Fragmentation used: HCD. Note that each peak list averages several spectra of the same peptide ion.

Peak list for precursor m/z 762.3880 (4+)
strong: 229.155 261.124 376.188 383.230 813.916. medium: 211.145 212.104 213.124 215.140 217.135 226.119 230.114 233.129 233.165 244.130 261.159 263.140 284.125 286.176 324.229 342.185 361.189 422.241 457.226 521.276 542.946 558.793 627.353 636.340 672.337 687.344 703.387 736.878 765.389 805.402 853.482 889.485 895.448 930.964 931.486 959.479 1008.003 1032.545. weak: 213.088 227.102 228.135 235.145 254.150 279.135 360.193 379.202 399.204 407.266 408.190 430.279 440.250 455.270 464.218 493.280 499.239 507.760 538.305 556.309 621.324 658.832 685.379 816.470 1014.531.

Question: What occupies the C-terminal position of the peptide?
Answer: Arginine, R.

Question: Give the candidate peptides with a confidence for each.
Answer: MPIITFIDTPGAYPGVGAEERGQSEAIAR
Conf.: 99%
Competing matches: none

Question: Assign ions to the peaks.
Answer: 226.119 -> int(PGA), 228.135 -> int(VGA), 254.150 -> int(PGV), 324.229 -> int(PII), 342.185 -> b3, 376.188 -> int(FID), 430.279 -> y4, 455.270 -> b4, 538.305 -> b5-H2O, 542.946 -> y16 3+, 558.793 -> y10 2+, 658.832 -> y12 2+, 672.337 -> y20 3+, 685.379 -> b6-H2O, 687.344 -> y13 2+, 703.387 -> b6, 736.878 -> y14 2+, 765.389 -> y15 2+, 805.402 -> y16-NH3 2+, 813.916 -> y16 2+, 816.470 -> b7, 895.448 -> y17 2+, 930.964 -> y18 2+, 959.479 -> y19 2+, 1008.003 -> y20 2+, 1014.531 -> b9-H2O, 1032.545 -> b9

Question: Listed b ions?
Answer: b3, b4, b6, b7 and b9.

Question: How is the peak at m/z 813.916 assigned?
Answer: m/z 813.916 is due to y16 2+, that is, the last 16 residues (PGVGAEERGQSEAIAR), charge 2+.